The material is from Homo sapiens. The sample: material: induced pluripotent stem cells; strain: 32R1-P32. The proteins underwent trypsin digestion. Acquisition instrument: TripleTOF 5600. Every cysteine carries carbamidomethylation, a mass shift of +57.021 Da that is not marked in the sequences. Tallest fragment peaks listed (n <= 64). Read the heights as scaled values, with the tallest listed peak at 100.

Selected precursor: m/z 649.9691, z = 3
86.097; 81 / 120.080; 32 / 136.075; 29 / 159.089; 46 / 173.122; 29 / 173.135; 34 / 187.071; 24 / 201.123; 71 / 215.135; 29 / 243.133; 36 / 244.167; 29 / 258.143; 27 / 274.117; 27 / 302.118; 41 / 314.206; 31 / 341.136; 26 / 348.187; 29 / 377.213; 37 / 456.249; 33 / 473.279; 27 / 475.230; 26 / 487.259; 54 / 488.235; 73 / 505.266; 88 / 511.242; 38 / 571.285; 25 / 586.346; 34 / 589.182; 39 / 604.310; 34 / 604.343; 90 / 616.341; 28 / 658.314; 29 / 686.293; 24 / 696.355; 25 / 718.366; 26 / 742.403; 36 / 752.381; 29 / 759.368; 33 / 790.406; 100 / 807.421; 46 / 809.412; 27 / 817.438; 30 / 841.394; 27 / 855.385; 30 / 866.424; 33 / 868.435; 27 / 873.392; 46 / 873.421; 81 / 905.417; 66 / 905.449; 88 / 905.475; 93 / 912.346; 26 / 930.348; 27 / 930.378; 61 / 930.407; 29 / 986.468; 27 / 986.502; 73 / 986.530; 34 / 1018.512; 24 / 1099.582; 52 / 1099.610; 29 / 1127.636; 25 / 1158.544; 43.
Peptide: ELVNDDEDIDWVQTEK (fairly confident, 90%)
Modified residues: none | Molecular formula: C83H126N20O34 | Monoisotopic mass: 1946.8745 Da | Precursor mass error: +5.6 ppm | Explained intensity: 32% | Bonds covered: 7 of 15 | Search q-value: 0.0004 | Source protein: Protein kinase C iota type (PRKCI, P41743) | Position in protein: 288-303 | Taxon: Homo sapiens | Order not fixed by the main ion series: E1-L2, V3-N4, E7-D8, W11-V12, Q13-K16
Fragment matches:
Imm-L/I: 86.097
Imm-W: 159.089
a2: 215.135
b2: 243.133
y2-H2O: 258.143
a3: 314.206
b4: 456.249
y4-H2O: 487.259
y4-NH3: 488.235
y4: 505.266
b6: 686.293
y6: 790.406
y7: 905.449
b8-H2O: 912.346
b8: 930.378
y8: 1018.512